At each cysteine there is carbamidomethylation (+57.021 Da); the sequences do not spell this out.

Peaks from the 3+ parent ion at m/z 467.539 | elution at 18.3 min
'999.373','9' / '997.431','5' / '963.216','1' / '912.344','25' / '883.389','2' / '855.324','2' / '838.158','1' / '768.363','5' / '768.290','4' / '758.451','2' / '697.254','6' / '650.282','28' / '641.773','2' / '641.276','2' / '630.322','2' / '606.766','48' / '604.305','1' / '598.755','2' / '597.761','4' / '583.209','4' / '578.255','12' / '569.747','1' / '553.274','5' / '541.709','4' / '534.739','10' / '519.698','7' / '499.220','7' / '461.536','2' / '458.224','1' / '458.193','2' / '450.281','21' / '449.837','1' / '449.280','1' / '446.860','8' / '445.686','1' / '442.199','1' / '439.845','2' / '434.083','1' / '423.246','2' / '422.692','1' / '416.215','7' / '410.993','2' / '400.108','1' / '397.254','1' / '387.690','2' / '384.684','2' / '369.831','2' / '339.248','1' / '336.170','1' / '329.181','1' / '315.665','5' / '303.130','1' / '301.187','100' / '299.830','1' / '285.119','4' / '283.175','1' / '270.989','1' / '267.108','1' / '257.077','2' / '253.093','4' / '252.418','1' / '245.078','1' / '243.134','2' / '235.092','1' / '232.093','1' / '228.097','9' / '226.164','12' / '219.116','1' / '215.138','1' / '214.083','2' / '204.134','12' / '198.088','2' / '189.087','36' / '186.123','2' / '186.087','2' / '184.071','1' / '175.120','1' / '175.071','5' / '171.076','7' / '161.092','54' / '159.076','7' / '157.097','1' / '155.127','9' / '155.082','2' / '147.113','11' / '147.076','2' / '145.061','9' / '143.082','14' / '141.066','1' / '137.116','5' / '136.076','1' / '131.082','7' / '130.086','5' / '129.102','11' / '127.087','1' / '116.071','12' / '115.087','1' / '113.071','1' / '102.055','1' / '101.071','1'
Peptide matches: {"TSGSANDSQHDPGK": "near certain, 99%"}
Bonds covered: 12 of 13
From protein: RNA-binding protein Musashi homolog 2 (MSI2, Q96DH6)
Protein positions: 9-22
Peaks accounted for: 101.071: immonium Q | 127.087: int. PG-CO | 129.102: y1-H2O | 130.086: y1-NH3 | 131.082: int. SA-CO | 141.066: int. SA-H2O | 145.061: int. SG | 147.113: y1 | 155.082: int. PG | 159.076: int. SA | 161.092: a2 | 171.076: b2-H2O | 186.087: int. AN | 186.123: y2-H2O | 189.087: b2 | 204.134: y2 | 214.083: int. SGS-H2O | 228.097: b3-H2O | 232.093: int. SGS | 253.093: int. HD | 283.175: y3-H2O | 301.187: y3 | 303.130: int. SGSA | 384.684: y7^2 | 416.215: y4 | 442.199: y8^2 | 461.536: precursor-H2O^3 | 499.220: y9^2 | 534.739: y10^2 | 541.709: b11-H2O^2 | 553.274: y5 | 569.747: y11-NH3^2 | 578.255: y11^2 | 597.761: y12-H2O^2 | 606.766: y12^2 | 641.276: y13-H2O^2 | 641.773: y13-NH3^2 | 650.282: y13^2 | 768.363: y7 | 883.389: y8 | 997.431: y9

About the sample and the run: Biological source: Homo sapiens. Note that fragmentation was by HCD.